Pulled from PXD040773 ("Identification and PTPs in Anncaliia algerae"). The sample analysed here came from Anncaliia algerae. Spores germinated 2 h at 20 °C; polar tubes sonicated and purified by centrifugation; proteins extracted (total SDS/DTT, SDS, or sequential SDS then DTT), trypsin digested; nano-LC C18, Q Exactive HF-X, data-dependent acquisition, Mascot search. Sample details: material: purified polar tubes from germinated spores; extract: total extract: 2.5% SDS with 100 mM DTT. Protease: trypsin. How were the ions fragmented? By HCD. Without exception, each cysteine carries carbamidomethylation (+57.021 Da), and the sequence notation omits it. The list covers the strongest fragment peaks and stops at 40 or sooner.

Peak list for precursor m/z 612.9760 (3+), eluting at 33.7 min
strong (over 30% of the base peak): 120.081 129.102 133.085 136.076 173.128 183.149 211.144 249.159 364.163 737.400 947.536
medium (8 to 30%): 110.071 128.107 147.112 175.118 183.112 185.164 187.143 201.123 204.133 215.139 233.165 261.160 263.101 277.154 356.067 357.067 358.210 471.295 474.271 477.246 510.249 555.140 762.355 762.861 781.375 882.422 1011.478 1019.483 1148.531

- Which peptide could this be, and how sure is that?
  * VTIFDLEHTSNELYR (confident)

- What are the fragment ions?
  110.071 immonium H | 120.081 immonium F | 136.076 immonium Y | 173.128 a2 | 175.118 y1 | 183.112 b2-H2O | 201.123 b2 | 510.249 y8^2+ | 762.355 y12^2+ | 762.861 y12^2+ isotope | 781.375 y6 | 882.422 y7 | 1019.483 y8 | 1148.531 y9

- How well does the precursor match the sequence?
  Against the calculated m/z of 612.9757, the error is +0.4 ppm.

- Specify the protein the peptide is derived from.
  Uncharacterized protein (H312_01618, A0A059F100), residues 3083 to 3097.